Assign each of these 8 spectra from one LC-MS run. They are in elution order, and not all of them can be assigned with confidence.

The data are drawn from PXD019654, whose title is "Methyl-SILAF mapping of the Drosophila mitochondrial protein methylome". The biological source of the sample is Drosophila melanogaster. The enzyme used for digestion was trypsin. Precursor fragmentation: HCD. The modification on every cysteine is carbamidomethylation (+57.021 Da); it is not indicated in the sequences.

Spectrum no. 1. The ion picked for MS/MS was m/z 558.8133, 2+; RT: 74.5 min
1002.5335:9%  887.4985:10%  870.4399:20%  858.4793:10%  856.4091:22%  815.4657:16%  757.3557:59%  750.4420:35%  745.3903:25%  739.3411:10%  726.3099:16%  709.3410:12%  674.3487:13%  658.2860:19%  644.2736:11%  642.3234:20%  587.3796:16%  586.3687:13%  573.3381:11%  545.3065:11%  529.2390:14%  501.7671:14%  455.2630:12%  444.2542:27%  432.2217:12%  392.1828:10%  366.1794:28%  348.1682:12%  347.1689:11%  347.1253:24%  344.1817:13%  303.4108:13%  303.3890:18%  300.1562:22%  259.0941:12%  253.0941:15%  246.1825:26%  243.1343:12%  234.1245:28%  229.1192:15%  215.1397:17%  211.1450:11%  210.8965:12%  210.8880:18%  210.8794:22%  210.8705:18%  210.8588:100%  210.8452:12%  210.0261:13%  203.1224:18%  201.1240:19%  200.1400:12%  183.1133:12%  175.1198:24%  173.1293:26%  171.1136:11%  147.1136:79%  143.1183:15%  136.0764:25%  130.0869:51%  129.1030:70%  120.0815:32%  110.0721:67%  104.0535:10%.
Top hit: IDHYEVLVK at M+1 [99%]
Assignments:
1002.5335:9%[y8+]  887.4985:10%[y7+]  870.4399:20%[b7+]  858.4793:10%[unassigned]  856.4091:22%[unassigned]  815.4657:16%[unassigned]  757.3557:59%[b6+]  750.4420:35%[y6+]  745.3903:25%[unassigned]  739.3411:10%[b6-H2O+]  726.3099:16%[unassigned]  709.3410:12%[unassigned]  674.3487:13%[unassigned]  658.2860:19%[b5+]  644.2736:11%[unassigned]  642.3234:20%[unassigned]  587.3796:16%[y5+]  586.3687:13%[unassigned]  573.3381:11%[unassigned]  545.3065:11%[unassigned]  529.2390:14%[b4+]  501.7671:14%[y8++]  455.2630:12%[unassigned]  444.2542:27%[y7++]  432.2217:12%[unassigned]  392.1828:10%[int. YEV]  366.1794:28%[b3+]  348.1682:12%[b3-H2O+]  347.1689:11%[unassigned]  347.1253:24%[unassigned]  344.1817:13%[unassigned]  303.4108:13%[unassigned]  303.3890:18%[unassigned]  300.1562:22%[unassigned]  259.0941:12%[unassigned]  253.0941:15%[unassigned]  246.1825:26%[y2+]  243.1343:12%[unassigned]  234.1245:28%[unassigned]  229.1192:15%[b2+]  215.1397:17%[unassigned]  211.1450:11%[unassigned]  210.8965:12%[unassigned]  210.8880:18%[unassigned]  210.8794:22%[unassigned]  210.8705:18%[unassigned]  210.8588:100%[unassigned]  210.8452:12%[unassigned]  210.0261:13%[unassigned]  203.1224:18%[unassigned]  201.1240:19%[a2+]  200.1400:12%[unassigned]  183.1133:12%[unassigned]  175.1198:24%[unassigned]  173.1293:26%[unassigned]  171.1136:11%[unassigned]  147.1136:79%[y1+]  143.1183:15%[unassigned]  136.0764:25%[immonium Y]  130.0869:51%[y1-NH3+]  129.1030:70%[y1-H2O+]  120.0815:32%[unassigned]  110.0721:67%[immonium H]  104.0535:10%[unassigned].

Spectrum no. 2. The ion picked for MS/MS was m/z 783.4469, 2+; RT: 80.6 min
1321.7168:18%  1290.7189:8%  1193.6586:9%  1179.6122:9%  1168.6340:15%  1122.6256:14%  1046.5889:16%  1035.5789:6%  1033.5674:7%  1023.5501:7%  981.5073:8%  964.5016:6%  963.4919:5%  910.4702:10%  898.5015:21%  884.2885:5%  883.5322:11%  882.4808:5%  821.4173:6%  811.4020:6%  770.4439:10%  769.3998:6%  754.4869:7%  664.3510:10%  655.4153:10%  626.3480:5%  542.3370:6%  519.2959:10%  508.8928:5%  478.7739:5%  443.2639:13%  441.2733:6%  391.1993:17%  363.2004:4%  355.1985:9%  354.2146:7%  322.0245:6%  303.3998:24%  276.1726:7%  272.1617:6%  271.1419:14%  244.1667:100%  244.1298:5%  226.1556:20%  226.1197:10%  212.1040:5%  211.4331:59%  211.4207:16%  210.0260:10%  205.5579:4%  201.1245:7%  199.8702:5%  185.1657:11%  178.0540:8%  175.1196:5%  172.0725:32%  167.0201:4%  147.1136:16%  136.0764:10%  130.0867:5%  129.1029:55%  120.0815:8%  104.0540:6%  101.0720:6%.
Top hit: KFDKYEVLVAQPK at M+1 [99%]
Assignments:
1321.7168:18%[b11+]  1290.7189:8%[unassigned]  1193.6586:9%[b10+]  1179.6122:9%[unassigned]  1168.6340:15%[unassigned]  1122.6256:14%[b9+]  1046.5889:16%[y9+]  1035.5789:6%[unassigned]  1033.5674:7%[unassigned]  1023.5501:7%[b8+]  981.5073:8%[unassigned]  964.5016:6%[unassigned]  963.4919:5%[unassigned]  910.4702:10%[b7+]  898.5015:21%[unassigned]  884.2885:5%[unassigned]  883.5322:11%[y8+]  882.4808:5%[a7+]  821.4173:6%[unassigned]  811.4020:6%[b6+]  770.4439:10%[unassigned]  769.3998:6%[unassigned]  754.4869:7%[y7+]  664.3510:10%[b5-H2O+]  655.4153:10%[y6+]  626.3480:5%[unassigned]  542.3370:6%[y5+]  519.2959:10%[b4+]  508.8928:5%[unassigned]  478.7739:5%[unassigned]  443.2639:13%[y4+]  441.2733:6%[int. EVLV]  391.1993:17%[b3+]  363.2004:4%[a3+]  355.1985:9%[y3-NH3+]  354.2146:7%[y3-H2O+]  322.0245:6%[unassigned]  303.3998:24%[unassigned]  276.1726:7%[b2+]  272.1617:6%[unassigned]  271.1419:14%[unassigned]  244.1667:100%[y2+]  244.1298:5%[int. DK]  226.1556:20%[y2-H2O+]  226.1197:10%[int. QP]  212.1040:5%[unassigned]  211.4331:59%[unassigned]  211.4207:16%[unassigned]  210.0260:10%[unassigned]  205.5579:4%[unassigned]  201.1245:7%[unassigned]  199.8702:5%[unassigned]  185.1657:11%[unassigned]  178.0540:8%[unassigned]  175.1196:5%[unassigned]  172.0725:32%[unassigned]  167.0201:4%[unassigned]  147.1136:16%[y1+]  136.0764:10%[immonium Y]  130.0867:5%[y1-NH3+]  129.1029:55%[y1-H2O+]  120.0815:8%[immonium F]  104.0540:6%[unassigned]  101.0720:6%[immonium Q].

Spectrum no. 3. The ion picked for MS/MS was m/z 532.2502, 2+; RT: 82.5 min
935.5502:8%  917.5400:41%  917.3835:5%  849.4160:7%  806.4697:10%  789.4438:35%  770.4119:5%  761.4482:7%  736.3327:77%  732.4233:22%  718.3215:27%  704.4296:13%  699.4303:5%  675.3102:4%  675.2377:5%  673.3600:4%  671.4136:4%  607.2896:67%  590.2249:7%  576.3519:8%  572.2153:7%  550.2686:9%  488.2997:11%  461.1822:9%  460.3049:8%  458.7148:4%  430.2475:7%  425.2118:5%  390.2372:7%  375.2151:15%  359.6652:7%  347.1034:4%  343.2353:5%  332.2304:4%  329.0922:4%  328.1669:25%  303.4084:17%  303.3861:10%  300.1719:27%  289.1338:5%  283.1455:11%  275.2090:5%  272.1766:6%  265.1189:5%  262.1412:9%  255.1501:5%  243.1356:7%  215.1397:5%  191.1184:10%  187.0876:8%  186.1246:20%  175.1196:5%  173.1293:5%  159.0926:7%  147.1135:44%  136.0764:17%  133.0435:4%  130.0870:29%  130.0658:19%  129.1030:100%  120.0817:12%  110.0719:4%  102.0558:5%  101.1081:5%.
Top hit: (+27.99)-WLEGCKDK [90%]
Assignments:
935.5502:8%[unassigned]  917.5400:41%[unassigned]  917.3835:5%[b7+]  849.4160:7%[y7+]  806.4697:10%[unassigned]  789.4438:35%[unassigned]  770.4119:5%[unassigned]  761.4482:7%[unassigned]  736.3327:77%[y6+]  732.4233:22%[unassigned]  718.3215:27%[y6-H2O+]  704.4296:13%[unassigned]  699.4303:5%[unassigned]  675.3102:4%[unassigned]  675.2377:5%[unassigned]  673.3600:4%[unassigned]  671.4136:4%[unassigned]  607.2896:67%[y5+]  590.2249:7%[unassigned]  576.3519:8%[unassigned]  572.2153:7%[unassigned]  550.2686:9%[y4+]  488.2997:11%[unassigned]  461.1822:9%[int. GCKD]  460.3049:8%[unassigned]  458.7148:4%[unassigned]  430.2475:7%[unassigned]  425.2118:5%[y7++]  390.2372:7%[y3+]  375.2151:15%[unassigned]  359.6652:7%[y6-H2O++]  347.1034:4%[int. EGC]  343.2353:5%[unassigned]  332.2304:4%[unassigned]  329.0922:4%[int. EGC-H2O]  328.1669:25%[b2+]  303.4084:17%[unassigned]  303.3861:10%[unassigned]  300.1719:27%[a2+]  289.1338:5%[unassigned]  283.1455:11%[unassigned]  275.2090:5%[unassigned]  272.1766:6%[unassigned]  265.1189:5%[unassigned]  262.1412:9%[y2+]  255.1501:5%[unassigned]  243.1356:7%[unassigned]  215.1397:5%[unassigned]  191.1184:10%[unassigned]  187.0876:8%[a1+]  186.1246:20%[unassigned]  175.1196:5%[unassigned]  173.1293:5%[unassigned]  159.0926:7%[immonium W]  147.1135:44%[y1+]  136.0764:17%[unassigned]  133.0435:4%[immonium C(cam)]  130.0870:29%[y1-NH3+]  130.0658:19%[unassigned]  129.1030:100%[y1-H2O+]  120.0817:12%[unassigned]  110.0719:4%[unassigned]  102.0558:5%[immonium E]  101.1081:5%[immonium K].

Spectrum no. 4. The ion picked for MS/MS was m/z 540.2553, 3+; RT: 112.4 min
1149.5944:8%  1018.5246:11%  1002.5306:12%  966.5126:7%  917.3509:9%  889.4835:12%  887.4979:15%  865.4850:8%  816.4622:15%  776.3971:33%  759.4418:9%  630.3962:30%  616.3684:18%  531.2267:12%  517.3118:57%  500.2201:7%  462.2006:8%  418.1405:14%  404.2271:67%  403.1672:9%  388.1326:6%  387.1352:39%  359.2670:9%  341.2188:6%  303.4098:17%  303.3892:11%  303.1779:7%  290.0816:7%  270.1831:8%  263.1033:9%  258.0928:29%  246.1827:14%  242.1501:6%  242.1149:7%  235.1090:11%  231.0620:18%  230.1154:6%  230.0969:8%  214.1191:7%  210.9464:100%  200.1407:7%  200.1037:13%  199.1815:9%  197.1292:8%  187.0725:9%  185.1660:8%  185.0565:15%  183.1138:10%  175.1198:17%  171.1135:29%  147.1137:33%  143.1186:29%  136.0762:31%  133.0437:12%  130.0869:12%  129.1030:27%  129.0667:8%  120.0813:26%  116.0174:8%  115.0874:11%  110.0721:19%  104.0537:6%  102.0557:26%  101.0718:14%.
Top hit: DDIPCELCEQLVK [90%]
Assignments:
1149.5944:8%[unassigned]  1018.5246:11%[y8+]  1002.5306:12%[unassigned]  966.5126:7%[unassigned]  917.3509:9%[unassigned]  889.4835:12%[y7+]  887.4979:15%[unassigned]  865.4850:8%[unassigned]  816.4622:15%[unassigned]  776.3971:33%[y6+]  759.4418:9%[unassigned]  630.3962:30%[unassigned]  616.3684:18%[y5+]  531.2267:12%[unassigned]  517.3118:57%[unassigned]  500.2201:7%[unassigned]  462.2006:8%[unassigned]  418.1405:14%[unassigned]  404.2271:67%[unassigned]  403.1672:9%[unassigned]  388.1326:6%[unassigned]  387.1352:39%[unassigned]  359.2670:9%[y3+]  341.2188:6%[unassigned]  303.4098:17%[unassigned]  303.3892:11%[unassigned]  303.1779:7%[unassigned]  290.0816:7%[unassigned]  270.1831:8%[unassigned]  263.1033:9%[unassigned]  258.0928:29%[unassigned]  246.1827:14%[y2+]  242.1501:6%[unassigned]  242.1149:7%[unassigned]  235.1090:11%[unassigned]  231.0620:18%[b2+]  230.1154:6%[unassigned]  230.0969:8%[unassigned]  214.1191:7%[unassigned]  210.9464:100%[unassigned]  200.1407:7%[unassigned]  200.1037:13%[unassigned]  199.1815:9%[unassigned]  197.1292:8%[unassigned]  187.0725:9%[unassigned]  185.1660:8%[unassigned]  185.0565:15%[unassigned]  183.1138:10%[unassigned]  175.1198:17%[unassigned]  171.1135:29%[unassigned]  147.1137:33%[y1+]  143.1186:29%[unassigned]  136.0762:31%[unassigned]  133.0437:12%[immonium C(cam)]  130.0869:12%[y1-NH3+]  129.1030:27%[y1-H2O+]  129.0667:8%[unassigned]  120.0813:26%[unassigned]  116.0174:8%[unassigned]  115.0874:11%[unassigned]  110.0721:19%[unassigned]  104.0537:6%[unassigned]  102.0557:26%[immonium E]  101.0718:14%[immonium Q].

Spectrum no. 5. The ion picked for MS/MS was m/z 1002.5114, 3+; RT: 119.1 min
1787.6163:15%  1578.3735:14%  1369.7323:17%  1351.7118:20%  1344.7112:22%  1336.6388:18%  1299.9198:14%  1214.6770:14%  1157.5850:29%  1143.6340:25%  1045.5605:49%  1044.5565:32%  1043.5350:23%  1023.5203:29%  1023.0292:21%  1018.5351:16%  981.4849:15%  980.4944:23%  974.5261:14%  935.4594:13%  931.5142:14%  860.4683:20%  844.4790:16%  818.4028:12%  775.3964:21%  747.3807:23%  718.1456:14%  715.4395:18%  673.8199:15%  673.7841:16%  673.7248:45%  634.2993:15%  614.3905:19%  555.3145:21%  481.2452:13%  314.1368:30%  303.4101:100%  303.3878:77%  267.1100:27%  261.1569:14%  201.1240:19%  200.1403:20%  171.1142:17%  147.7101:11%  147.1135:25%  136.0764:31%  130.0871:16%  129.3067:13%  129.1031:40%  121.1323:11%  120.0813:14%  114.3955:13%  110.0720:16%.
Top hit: EHNGPVLIASPAGGMDIEAVAEETPEKIK at M+3 [90%]
Assignments:
1787.6163:15%[unassigned]  1578.3735:14%[unassigned]  1369.7323:17%[unassigned]  1351.7118:20%[unassigned]  1344.7112:22%[unassigned]  1336.6388:18%[unassigned]  1299.9198:14%[unassigned]  1214.6770:14%[y11+]  1157.5850:29%[unassigned]  1143.6340:25%[y10+]  1045.5605:49%[y9+ M+1]  1044.5565:32%[y9+]  1043.5350:23%[unassigned]  1023.5203:29%[unassigned]  1023.0292:21%[unassigned]  1018.5351:16%[b10+]  981.4849:15%[unassigned]  980.4944:23%[unassigned]  974.5261:14%[unassigned]  935.4594:13%[y18-H2O++]  931.5142:14%[b9+]  860.4683:20%[b8+]  844.4790:16%[y7+]  818.4028:12%[unassigned]  775.3964:21%[unassigned]  747.3807:23%[b7+]  718.1456:14%[unassigned]  715.4395:18%[y6+]  673.8199:15%[unassigned]  673.7841:16%[unassigned]  673.7248:45%[unassigned]  634.2993:15%[b6+]  614.3905:19%[y5+]  555.3145:21%[unassigned]  481.2452:13%[unassigned]  314.1368:30%[unassigned]  303.4101:100%[unassigned]  303.3878:77%[unassigned]  267.1100:27%[b2+]  261.1569:14%[unassigned]  201.1240:19%[unassigned]  200.1403:20%[unassigned]  171.1142:17%[unassigned]  147.7101:11%[unassigned]  147.1135:25%[y1+]  136.0764:31%[unassigned]  130.0871:16%[y1-NH3+]  129.3067:13%[unassigned]  129.1031:40%[y1-H2O+]  121.1323:11%[unassigned]  120.0813:14%[unassigned]  114.3955:13%[unassigned]  110.0720:16%[immonium H].

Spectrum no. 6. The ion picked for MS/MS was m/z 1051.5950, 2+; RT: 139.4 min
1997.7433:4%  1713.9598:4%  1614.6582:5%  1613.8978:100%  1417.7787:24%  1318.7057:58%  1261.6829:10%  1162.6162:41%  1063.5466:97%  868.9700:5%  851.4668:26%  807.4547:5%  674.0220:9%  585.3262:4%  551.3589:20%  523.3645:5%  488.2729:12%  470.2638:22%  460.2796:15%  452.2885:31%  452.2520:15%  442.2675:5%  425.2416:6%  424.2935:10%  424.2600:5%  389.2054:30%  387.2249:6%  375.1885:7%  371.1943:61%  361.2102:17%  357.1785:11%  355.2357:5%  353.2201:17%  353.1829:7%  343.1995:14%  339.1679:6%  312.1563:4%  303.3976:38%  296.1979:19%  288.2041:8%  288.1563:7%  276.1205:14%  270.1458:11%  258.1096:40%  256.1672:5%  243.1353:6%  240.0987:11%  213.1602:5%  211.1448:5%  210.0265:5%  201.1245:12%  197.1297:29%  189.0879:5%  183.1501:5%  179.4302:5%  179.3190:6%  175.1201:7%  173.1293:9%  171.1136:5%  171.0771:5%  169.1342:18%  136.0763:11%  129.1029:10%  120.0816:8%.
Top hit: TSSIVPVVGVVPDFSLSELR at M+1 [90%]
Assignments:
1997.7433:4%[unassigned]  1713.9598:4%[unassigned]  1614.6582:5%[unassigned]  1613.8978:100%[y15+]  1417.7787:24%[y13+]  1318.7057:58%[y12+]  1261.6829:10%[y11+]  1162.6162:41%[y10+]  1063.5466:97%[y9+]  868.9700:5%[unassigned]  851.4668:26%[y7+]  807.4547:5%[y15++]  674.0220:9%[unassigned]  585.3262:4%[b6+]  551.3589:20%[int. PVVGVV]  523.3645:5%[unassigned]  488.2729:12%[b5+]  470.2638:22%[b5-H2O+]  460.2796:15%[a5+]  452.2885:31%[int. PVVGV]  452.2520:15%[unassigned]  442.2675:5%[unassigned]  425.2416:6%[unassigned]  424.2935:10%[unassigned]  424.2600:5%[unassigned]  389.2054:30%[b4+]  387.2249:6%[int. SSIV]  375.1885:7%[unassigned]  371.1943:61%[b4-H2O+]  361.2102:17%[a4+]  357.1785:11%[unassigned]  355.2357:5%[int. VVGV]  353.2201:17%[int. PVVG]  353.1829:7%[unassigned]  343.1995:14%[unassigned]  339.1679:6%[unassigned]  312.1563:4%[int. VPD]  303.3976:38%[unassigned]  296.1979:19%[int. VPV]  288.2041:8%[y2+]  288.1563:7%[int. SSI]  276.1205:14%[b3+]  270.1458:11%[int. SSI-H2O]  258.1096:40%[b3-H2O+]  256.1672:5%[int. VVG]  243.1353:6%[int. EL]  240.0987:11%[unassigned]  213.1602:5%[int. IV]  211.1448:5%[unassigned]  210.0265:5%[unassigned]  201.1245:12%[int. SI]  197.1297:29%[int. VP]  189.0879:5%[b2+]  183.1501:5%[unassigned]  179.4302:5%[unassigned]  179.3190:6%[unassigned]  175.1201:7%[y1+]  173.1293:9%[int. SI-CO]  171.1136:5%[unassigned]  171.0771:5%[b2-H2O+]  169.1342:18%[int. VP-CO]  136.0763:11%[unassigned]  129.1029:10%[unassigned]  120.0816:8%[immonium F].

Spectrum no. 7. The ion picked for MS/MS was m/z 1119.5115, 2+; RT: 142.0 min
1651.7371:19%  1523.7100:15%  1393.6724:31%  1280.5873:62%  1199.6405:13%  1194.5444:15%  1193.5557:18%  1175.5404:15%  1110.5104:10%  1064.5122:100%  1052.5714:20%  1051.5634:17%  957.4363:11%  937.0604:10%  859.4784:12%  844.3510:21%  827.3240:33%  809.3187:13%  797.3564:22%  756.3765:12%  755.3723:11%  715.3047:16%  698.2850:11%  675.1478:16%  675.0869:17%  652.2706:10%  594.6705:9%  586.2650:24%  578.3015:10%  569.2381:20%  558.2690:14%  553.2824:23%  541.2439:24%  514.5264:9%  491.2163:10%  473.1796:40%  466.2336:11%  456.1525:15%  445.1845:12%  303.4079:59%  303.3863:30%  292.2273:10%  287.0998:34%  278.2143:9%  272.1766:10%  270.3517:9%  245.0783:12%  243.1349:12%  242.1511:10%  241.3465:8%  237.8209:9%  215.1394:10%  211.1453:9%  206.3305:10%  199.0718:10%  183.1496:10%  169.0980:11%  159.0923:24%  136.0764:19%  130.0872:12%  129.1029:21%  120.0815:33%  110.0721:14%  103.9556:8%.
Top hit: N(+0.98)GNWLEEISEPAVDEFMQK at M+1 [50%]; NGN(+0.98)WLEEISEPAVDEFMQK at M+1 [35%]
Assignments (top candidate):
1651.7371:19%[unassigned]  1523.7100:15%[unassigned]  1393.6724:31%[y12+]  1280.5873:62%[y11+]  1199.6405:13%[unassigned]  1194.5444:15%[unassigned]  1193.5557:18%[y10+]  1175.5404:15%[y10-H2O+]  1110.5104:10%[unassigned]  1064.5122:100%[y9+]  1052.5714:20%[unassigned]  1051.5634:17%[unassigned]  957.4363:11%[b8+]  937.0604:10%[unassigned]  859.4784:12%[unassigned]  844.3510:21%[b7+]  827.3240:33%[b7-NH3+]  809.3187:13%[unassigned]  797.3564:22%[y6+]  756.3765:12%[unassigned]  755.3723:11%[unassigned]  715.3047:16%[b6+]  698.2850:11%[b6-NH3+]  675.1478:16%[unassigned]  675.0869:17%[unassigned]  652.2706:10%[unassigned]  594.6705:9%[unassigned]  586.2650:24%[b5+]  578.3015:10%[unassigned]  569.2381:20%[b5-NH3+]  558.2690:14%[a5+]  553.2824:23%[y4+]  541.2439:24%[unassigned]  514.5264:9%[unassigned]  491.2163:10%[int. VDEF]  473.1796:40%[b4+]  466.2336:11%[unassigned]  456.1525:15%[b4-NH3+]  445.1845:12%[a4+]  303.4079:59%[unassigned]  303.3863:30%[unassigned]  292.2273:10%[unassigned]  287.0998:34%[b3+]  278.2143:9%[unassigned]  272.1766:10%[unassigned]  270.3517:9%[unassigned]  245.0783:12%[int. DE]  243.1349:12%[int. LE]  242.1511:10%[unassigned]  241.3465:8%[unassigned]  237.8209:9%[unassigned]  215.1394:10%[int. LE-CO]  211.1453:9%[unassigned]  206.3305:10%[unassigned]  199.0718:10%[unassigned]  183.1496:10%[unassigned]  169.0980:11%[int. PA]  159.0923:24%[immonium W]  136.0764:19%[unassigned]  130.0872:12%[y1-NH3+]  129.1029:21%[y1-H2O+]  120.0815:33%[immonium F]  110.0721:14%[unassigned]  103.9556:8%[unassigned].

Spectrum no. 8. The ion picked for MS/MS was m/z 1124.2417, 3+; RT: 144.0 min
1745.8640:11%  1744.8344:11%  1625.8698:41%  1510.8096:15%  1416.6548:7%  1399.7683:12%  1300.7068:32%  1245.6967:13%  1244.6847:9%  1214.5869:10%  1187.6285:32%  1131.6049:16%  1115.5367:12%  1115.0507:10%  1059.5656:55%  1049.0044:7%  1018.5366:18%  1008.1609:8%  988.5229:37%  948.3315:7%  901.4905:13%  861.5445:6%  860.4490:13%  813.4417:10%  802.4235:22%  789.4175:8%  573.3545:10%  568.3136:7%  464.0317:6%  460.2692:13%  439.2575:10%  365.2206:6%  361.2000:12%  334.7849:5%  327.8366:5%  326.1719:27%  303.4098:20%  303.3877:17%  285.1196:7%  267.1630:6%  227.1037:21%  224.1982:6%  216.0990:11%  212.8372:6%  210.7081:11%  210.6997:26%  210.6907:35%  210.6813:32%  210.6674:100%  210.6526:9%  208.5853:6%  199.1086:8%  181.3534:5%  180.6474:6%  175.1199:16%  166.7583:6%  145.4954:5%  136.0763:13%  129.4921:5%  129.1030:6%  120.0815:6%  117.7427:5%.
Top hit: GDYTQVVNHLSMASQLPEVLQASVNDIVWR at M+1 [90%]
Assignments:
1745.8640:11%[unassigned]  1744.8344:11%[b16+]  1625.8698:41%[y14+]  1510.8096:15%[y13-H2O+]  1416.6548:7%[b13+]  1399.7683:12%[y12+]  1300.7068:32%[y11+]  1245.6967:13%[unassigned]  1244.6847:9%[unassigned]  1214.5869:10%[b11+]  1187.6285:32%[y10+]  1131.6049:16%[unassigned]  1115.5367:12%[unassigned]  1115.0507:10%[unassigned]  1059.5656:55%[y9+]  1049.0044:7%[unassigned]  1018.5366:18%[unassigned]  1008.1609:8%[unassigned]  988.5229:37%[y8+]  948.3315:7%[unassigned]  901.4905:13%[y7+]  861.5445:6%[unassigned]  860.4490:13%[unassigned]  813.4417:10%[y14++]  802.4235:22%[y6+]  789.4175:8%[unassigned]  573.3545:10%[y4+]  568.3136:7%[unassigned]  464.0317:6%[unassigned]  460.2692:13%[y3+]  439.2575:10%[int. LPEV]  365.2206:6%[unassigned]  361.2000:12%[y2+]  334.7849:5%[unassigned]  327.8366:5%[unassigned]  326.1719:27%[int. PEV]  303.4098:20%[unassigned]  303.3877:17%[unassigned]  285.1196:7%[unassigned]  267.1630:6%[unassigned]  227.1037:21%[unassigned]  224.1982:6%[unassigned]  216.0990:11%[unassigned]  212.8372:6%[unassigned]  210.7081:11%[unassigned]  210.6997:26%[unassigned]  210.6907:35%[unassigned]  210.6813:32%[unassigned]  210.6674:100%[unassigned]  210.6526:9%[unassigned]  208.5853:6%[unassigned]  199.1086:8%[unassigned]  181.3534:5%[unassigned]  180.6474:6%[unassigned]  175.1199:16%[y1+]  166.7583:6%[unassigned]  145.4954:5%[unassigned]  136.0763:13%[immonium Y]  129.4921:5%[unassigned]  129.1030:6%[unassigned]  120.0815:6%[unassigned]  117.7427:5%[unassigned].